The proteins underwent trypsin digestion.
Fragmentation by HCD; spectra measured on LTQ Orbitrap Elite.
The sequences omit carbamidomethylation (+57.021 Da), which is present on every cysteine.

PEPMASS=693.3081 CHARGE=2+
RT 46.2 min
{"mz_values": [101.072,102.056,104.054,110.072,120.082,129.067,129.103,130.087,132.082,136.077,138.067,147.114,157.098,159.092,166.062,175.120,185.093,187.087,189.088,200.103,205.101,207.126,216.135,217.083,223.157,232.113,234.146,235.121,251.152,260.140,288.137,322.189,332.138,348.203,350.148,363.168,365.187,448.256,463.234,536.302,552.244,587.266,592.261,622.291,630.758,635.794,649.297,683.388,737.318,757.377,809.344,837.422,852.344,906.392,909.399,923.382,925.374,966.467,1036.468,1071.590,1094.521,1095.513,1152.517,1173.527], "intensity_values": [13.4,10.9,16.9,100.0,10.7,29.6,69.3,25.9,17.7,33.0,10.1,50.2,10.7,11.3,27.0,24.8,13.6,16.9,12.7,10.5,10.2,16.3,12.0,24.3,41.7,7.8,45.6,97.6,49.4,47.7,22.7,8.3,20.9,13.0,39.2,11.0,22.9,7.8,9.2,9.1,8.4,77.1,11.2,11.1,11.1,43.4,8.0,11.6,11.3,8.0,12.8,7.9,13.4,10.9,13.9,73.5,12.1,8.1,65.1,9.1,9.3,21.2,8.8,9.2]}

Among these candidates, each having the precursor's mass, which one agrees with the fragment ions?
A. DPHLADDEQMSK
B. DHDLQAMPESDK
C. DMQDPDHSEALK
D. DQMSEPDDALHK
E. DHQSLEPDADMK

DPHLADDEQMSK, candidate A. Series b and y, matched ions: 14 for A, 2 for B, 2 for C, 2 for D and 2 for E.

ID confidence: 99%
Peak assignments: y1 = 147.11 | y2 = 234.15 | y3 = 365.19 | y5 = 622.29 | y6 = 737.32 | y7 = 852.34 | y8 = 923.38 | y9 = 1036.47 | y10 = 1173.53 | y10(2+) = 587.27 | y11(2+) = 635.79 | b3 = 350.15 | b4 = 463.23 | b6 = 649.30 | y1-H2O = 129.10 | y1-NH3 = 130.09 | y2-H2O = 216.14 | b3-H2O = 332.14 | a2 = 185.09 | internal-PH-CO = 207.13 | internal-HL-CO = 223.16 | internal-PH = 235.12 | internal-HL = 251.15 | internal-HLA = 322.19 | internal-PHL = 348.20 | Q immonium = 101.07 | E immonium = 102.06 | M immonium = 104.05 | H immonium = 110.07